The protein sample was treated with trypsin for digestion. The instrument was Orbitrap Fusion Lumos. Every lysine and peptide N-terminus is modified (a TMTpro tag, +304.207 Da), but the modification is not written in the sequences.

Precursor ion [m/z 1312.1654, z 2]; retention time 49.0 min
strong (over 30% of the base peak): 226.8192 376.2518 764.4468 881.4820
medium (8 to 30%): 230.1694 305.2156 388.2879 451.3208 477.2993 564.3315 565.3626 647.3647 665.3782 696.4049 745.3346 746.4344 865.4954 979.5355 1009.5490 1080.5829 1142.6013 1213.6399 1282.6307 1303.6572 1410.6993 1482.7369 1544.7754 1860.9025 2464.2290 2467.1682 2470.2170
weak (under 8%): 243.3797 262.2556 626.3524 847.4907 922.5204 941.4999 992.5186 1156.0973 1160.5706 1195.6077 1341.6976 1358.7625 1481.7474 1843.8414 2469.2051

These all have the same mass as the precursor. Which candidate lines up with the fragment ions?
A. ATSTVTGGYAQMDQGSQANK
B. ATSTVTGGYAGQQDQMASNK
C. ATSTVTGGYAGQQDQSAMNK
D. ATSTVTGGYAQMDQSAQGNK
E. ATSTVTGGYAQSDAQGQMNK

E, sequence ATSTVTGGYAQSDAQGQMNK.

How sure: 99%
Peaks accounted for:
  305.2156 tag ion
  376.2518 b1
  451.3208 y1
  477.2993 b2
  564.3315 b3
  565.3626 y2
  647.3647 b4-H2O
  665.3782 b4
  696.4049 y3
  746.4344 b5-H2O
  764.4468 b5
  847.4907 b6-H2O
  865.4954 b6
  881.4820 y5
  922.5204 b7
  979.5355 b8
  992.5186 y6-NH3
  1009.5490 y6
  1080.5829 y7
  1142.6013 b9
  1195.6077 y8
  1213.6399 b10
  1282.6307 y9
  1303.6572 precursor-NH3 2+
  1341.6976 b11
  1410.6993 y10
  1481.7474 y11